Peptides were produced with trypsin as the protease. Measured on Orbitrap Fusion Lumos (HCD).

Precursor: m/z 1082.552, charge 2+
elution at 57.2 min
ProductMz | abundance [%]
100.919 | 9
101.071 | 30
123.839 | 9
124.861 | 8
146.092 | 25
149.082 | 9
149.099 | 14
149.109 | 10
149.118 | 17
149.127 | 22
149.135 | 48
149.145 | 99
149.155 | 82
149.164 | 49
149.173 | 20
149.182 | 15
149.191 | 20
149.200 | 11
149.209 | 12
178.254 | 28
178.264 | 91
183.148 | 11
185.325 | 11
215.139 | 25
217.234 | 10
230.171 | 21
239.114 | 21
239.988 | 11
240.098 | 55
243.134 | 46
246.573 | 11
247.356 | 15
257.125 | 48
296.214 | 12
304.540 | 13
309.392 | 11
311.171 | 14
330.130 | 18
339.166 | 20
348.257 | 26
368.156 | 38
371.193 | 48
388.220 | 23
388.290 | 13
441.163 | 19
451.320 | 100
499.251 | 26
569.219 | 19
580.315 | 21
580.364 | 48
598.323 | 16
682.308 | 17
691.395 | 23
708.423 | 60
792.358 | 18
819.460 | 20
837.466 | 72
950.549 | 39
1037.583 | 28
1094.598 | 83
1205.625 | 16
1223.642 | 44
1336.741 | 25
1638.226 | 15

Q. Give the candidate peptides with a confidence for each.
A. LEQQVDDLEGSLEQEK(tmtpro) [confident]

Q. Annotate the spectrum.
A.
451.320,y1
580.364,y2
708.423,y3
837.466,y4
950.549,y5
1037.583,y6
1094.598,y7
1223.642,y8
1336.741,y9
243.134,b2
371.193,b3
499.251,b4
598.323,b5
691.395,y3-NH3
819.460,y4-H2O
1205.625,y8-H2O
580.315,b5-H2O
215.139,a2
330.130,VDD internal
101.071,Q immonium

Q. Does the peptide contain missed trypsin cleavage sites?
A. Missed cleavages: none.

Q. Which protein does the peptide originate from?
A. Myosin-2 (Myh2, G3UW82), residues 1034 to 1049; the same sequence is also encoded elsewhere (other genes: 5).

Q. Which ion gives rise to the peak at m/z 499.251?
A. m/z 499.251 corresponds to b4, i.e. the first 4 residues (LEQQ), charge 1+.

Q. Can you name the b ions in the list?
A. b2, b3, b4 and b5.